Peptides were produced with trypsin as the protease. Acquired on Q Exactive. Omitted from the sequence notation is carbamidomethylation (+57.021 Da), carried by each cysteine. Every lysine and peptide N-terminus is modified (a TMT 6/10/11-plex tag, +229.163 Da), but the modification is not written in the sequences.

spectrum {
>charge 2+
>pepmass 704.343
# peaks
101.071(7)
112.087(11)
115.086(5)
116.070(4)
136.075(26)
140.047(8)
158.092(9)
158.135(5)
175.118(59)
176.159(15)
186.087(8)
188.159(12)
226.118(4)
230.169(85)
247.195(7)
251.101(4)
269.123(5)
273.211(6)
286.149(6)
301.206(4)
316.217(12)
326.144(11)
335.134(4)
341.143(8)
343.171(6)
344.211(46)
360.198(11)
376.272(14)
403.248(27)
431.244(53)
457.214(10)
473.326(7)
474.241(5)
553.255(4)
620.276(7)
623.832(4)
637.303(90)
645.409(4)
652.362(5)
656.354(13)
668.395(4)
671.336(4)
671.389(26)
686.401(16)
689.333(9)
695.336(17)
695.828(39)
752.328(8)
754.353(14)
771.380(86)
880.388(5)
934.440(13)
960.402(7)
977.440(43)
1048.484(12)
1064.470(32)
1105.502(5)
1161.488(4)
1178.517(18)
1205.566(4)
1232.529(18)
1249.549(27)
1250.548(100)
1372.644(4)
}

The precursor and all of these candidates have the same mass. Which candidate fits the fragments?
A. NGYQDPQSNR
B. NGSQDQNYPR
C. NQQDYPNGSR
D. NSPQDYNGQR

D
The b and y ions that match come to 3 for A, 3 for B, 3 for C and 15 for D.

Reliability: 99%
Peaks accounted for: imm Q (101.071) | imm R-NH3 (112.087) | imm Y (136.075) | y(1)-NH3 (158.092) | y(1) (175.118) | int(GQ) (186.087) | int(PQ) (226.118) | tag ion (230.169) | y(2)-NH3 (286.149) | a(1) (316.217) | int(YNG) (335.134) | int(PQD) (341.143) | y(3)-NH3 (343.171) | b(1) (344.211) | y(3) (360.198) | a(2) (403.248) | b(2) (431.244) | y(4)-NH3 (457.214) | y(4) (474.241) | y(5)-NH3 (620.276) | y(5) (637.303) | b(4) (656.354) | precursor-H2O++ (695.336) | precursor-NH3++ (695.828) | y(6) (752.328) | b(5)-NH3 (754.353) | b(5) (771.380) | y(7) (880.388) | b(6) (934.440) | y(8) (977.440) | b(7) (1048.484) | y(9) (1064.470) | b(8) (1105.502)